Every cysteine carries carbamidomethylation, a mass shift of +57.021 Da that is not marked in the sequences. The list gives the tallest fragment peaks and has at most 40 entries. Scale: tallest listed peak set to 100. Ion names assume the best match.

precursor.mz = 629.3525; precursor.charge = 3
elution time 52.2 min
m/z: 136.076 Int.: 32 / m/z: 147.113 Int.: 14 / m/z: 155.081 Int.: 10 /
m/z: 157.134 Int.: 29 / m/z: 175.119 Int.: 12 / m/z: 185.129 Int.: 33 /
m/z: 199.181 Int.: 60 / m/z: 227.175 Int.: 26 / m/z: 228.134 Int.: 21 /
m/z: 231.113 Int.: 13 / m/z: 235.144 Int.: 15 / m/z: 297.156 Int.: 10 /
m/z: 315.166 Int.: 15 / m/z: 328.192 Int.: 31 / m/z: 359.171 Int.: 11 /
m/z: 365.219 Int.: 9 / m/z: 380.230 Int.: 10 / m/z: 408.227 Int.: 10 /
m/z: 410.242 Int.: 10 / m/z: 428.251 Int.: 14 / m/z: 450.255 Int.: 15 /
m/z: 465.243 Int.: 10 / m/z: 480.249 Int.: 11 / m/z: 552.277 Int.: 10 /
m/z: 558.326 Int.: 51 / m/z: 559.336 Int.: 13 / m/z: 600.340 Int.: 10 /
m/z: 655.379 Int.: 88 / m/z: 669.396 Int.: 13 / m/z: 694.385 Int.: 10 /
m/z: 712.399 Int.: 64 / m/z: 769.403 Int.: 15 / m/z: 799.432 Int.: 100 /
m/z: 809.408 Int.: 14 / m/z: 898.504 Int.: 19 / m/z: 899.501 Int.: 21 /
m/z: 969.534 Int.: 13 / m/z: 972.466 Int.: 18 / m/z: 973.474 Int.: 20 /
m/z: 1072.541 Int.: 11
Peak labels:
- 147.113: y1
- 155.081: int. GP
- 199.181: a2
- 227.175: b2
- 228.134: int. IN
- 297.156: int. INS-H2O
- 315.166: int. INS
- 328.192: y7²⁺
- 408.227: int. PPGGV
- 410.242: b4-H2O
- 428.251: b4
- 558.326: y6
- 655.379: y7
- 669.396: b6
- 694.385: y8-H2O
- 712.399: y8
- 799.432: y9
- 898.504: y10
- 899.501: b8-H2O
- 969.534: y11
Ranked matches:
  LINSLQFTAVSGPPGGVTK (near certain, 99%)
Chemical formula: C85H140N22O26
Precursor error: +2.5 ppm
Share of listed intensity explained: 66%
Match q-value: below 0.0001
Measured neutral mass: 1885.036 Da

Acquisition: For digestion, trypsin was used. The data were collected using HCD fragmentation.